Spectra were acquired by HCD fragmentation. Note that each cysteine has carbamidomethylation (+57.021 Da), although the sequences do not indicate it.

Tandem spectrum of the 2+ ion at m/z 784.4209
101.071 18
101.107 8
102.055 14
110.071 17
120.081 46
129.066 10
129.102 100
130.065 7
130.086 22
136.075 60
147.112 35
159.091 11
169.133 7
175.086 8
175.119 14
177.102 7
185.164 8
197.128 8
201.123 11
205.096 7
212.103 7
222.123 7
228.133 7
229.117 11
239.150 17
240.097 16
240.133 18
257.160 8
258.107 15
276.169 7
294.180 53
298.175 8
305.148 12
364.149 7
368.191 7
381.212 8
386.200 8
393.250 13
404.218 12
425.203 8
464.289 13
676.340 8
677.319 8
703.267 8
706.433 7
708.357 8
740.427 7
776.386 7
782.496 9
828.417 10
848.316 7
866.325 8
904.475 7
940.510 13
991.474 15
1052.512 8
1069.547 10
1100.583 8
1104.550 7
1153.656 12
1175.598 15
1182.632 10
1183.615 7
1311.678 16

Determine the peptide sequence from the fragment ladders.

In neutral form, the 2+ precursor at m/z 784.4209 has a mass of 1566.827 Da.

y series | from C-terminus | start H2O + H+ (19.018):
y1 147.112: +128.094 = K
y2 294.180: +147.068 = F
y3 393.250: +99.070 = V
y4 464.289: +71.039 = A
y6 740.427: +276.138 = a gap, perhaps L/I + Y
y8 940.510: +200.083 = a gap, perhaps A + E
y9 1069.547: +129.037 = E
y10 1182.632: +113.085 = L/I
y11 1311.678: +129.046 = E
What remains between the final y ion and the whole peptide (MH+)? 256.16 = a gap, perhaps K + Q

With a proton (1.007) as the starting point, the b ladder from the N-terminus reads:
b2 257.160: +256.153 = a gap, perhaps K + Q
b3 386.200: +129.040 = E
b? 828.417: +442.217 = a stretch that the mass alone does not identify
b? 991.474: +163.057 = Y
b? 1104.550: +113.076 = L/I
b? 1175.598: +71.048 = A
From the last b ion to the whole peptide (MH+ - H2O): 374.23 = a stretch that the mass alone does not identify

These steps get as far as {256.153}ELE{200.083}YLAVFK, leaving the gaps open. Each L may be isoleucine.

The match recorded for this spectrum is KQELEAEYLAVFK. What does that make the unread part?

The gap of 256.153 is KQ, calculated 256.154.
The gap of 200.083 is AE, calculated 200.080.
Whole peptide: calculated 1566.829 Da, measured 1566.827.

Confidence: firm
Peak identities:
101.071 → imm(Q)
101.107 → a(1)
102.055 → imm(E)
120.081 → imm(F)
129.102 → y(1)-H2O
130.086 → y(1)-NH3
136.075 → imm(Y)
147.112 → y(1)
239.150 → b(2)-H2O
240.097 → internal QE-H2O
240.133 → b(2)-NH3
257.160 → b(2)
258.107 → internal QE
276.169 → y(2)-H2O
294.180 → y(2)
364.149 → internal AEY
368.191 → b(3)-H2O
386.200 → b(3)
393.250 → y(3)
464.289 → y(4)
740.427 → y(6)
828.417 → b(7)
940.510 → y(8)
991.474 → b(8)
1052.512 → y(9)-NH3
1069.547 → y(9)
1104.550 → b(9)
1175.598 → b(10)
1182.632 → y(10)
1311.678 → y(11)